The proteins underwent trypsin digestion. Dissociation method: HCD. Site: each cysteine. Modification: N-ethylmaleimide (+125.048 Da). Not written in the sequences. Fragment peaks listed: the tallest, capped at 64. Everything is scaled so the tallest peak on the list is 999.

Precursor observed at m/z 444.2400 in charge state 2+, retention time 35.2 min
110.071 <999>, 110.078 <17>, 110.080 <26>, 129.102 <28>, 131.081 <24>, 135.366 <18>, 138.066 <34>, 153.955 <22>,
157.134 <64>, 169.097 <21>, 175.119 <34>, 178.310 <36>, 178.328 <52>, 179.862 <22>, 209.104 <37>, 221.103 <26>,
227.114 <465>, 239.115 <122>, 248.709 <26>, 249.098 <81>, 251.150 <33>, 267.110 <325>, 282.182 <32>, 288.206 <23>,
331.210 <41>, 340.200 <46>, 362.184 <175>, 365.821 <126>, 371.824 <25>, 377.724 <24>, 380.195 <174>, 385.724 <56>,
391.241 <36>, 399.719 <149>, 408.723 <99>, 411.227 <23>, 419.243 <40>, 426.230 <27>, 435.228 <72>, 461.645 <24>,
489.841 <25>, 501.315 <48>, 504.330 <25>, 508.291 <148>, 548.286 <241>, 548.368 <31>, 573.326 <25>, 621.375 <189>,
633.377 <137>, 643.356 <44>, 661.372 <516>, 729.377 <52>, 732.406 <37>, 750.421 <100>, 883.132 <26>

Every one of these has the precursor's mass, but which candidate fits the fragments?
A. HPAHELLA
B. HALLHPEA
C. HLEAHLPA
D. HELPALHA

HELPALHA, option D. Matched b and y fragment ions: 2 for A, 3 for B, 5 for C and 10 for D.

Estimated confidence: 99%
Peaks accounted for: y2 (227.114), y3 (340.200), y5 (508.291), y6 (621.375), y7 (750.421), b2 (267.110), b3 (380.195), b5 (548.286), b6 (661.372), b7++ (399.719), y2-H2O (209.104), y7-H2O (732.406), b2-H2O (249.098), b3-H2O (362.184), b6-H2O (643.356), a2 (239.115), a6 (633.377), internal PA (169.097), internal LH (251.150), internal LPA (282.182), internal ELPA (411.227), internal PALH (419.243), imm H (110.071)